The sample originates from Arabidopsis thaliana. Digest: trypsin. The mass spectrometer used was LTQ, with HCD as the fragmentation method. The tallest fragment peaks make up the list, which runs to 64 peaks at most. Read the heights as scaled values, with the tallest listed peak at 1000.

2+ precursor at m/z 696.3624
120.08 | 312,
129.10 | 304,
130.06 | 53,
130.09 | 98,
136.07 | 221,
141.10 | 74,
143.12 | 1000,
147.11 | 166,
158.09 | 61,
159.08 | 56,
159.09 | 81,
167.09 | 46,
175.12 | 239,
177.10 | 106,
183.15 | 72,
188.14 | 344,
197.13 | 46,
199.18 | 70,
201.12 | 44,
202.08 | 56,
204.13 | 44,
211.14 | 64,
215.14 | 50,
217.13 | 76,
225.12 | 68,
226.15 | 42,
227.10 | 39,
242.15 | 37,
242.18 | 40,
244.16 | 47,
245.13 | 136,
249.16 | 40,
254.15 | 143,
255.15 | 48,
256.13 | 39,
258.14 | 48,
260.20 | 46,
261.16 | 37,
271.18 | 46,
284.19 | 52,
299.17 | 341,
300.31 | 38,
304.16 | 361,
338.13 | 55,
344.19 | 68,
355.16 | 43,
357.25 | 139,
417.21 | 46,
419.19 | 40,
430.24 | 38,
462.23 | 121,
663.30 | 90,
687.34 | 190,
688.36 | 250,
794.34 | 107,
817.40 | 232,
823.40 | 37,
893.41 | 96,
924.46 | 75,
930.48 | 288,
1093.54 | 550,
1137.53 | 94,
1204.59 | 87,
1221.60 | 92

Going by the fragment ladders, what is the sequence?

The precursor at m/z 696.3624 with charge 2+ has a neutral mass of 1390.710 Da.

y ladder as read from the C-terminus, with water plus a proton (19.018) as the base:
y1 175.12: +156.10 = R
y2 304.16: +129.04 = E
y3 419.19: +115.03 = D
y ion 688.36: +269.17 = tentatively L/I + R, order unknown
y ion 817.40: +129.04 = E
y ion 930.48: +113.08 = L/I
y ion 1093.54: +163.06 = Y
y ion 1221.60: +128.06 = Q
Whole peptide (MH+) minus the last y ion: 170.12 = L/I with the terminal +57.02

Take a proton (1.007) as the start and read the b series from the N-terminus:
b ion 299.17: +298.16 = residues left unassigned
b ion 462.23: +163.06 = Y

Result: (cam)-LQYLE[269.17 Da]DER, incomplete where a mass is shown. Leu and Ile weigh the same, so both are written L.

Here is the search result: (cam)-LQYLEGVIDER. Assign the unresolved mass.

Gap 269.17 -> GVI (269.174)
Calculated mass 1390.709 Da; observed 1390.710 Da.

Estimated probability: 0.85
Labelled peaks:
136.07	immonium Y
143.12	a1
158.09	y1-NH3
175.12	y1
271.18	a2
299.17	b2
304.16	y2
419.19	y3
462.23	b3
688.36	y6
817.40	y7
930.48	y8
1093.54	y9
1221.60	y10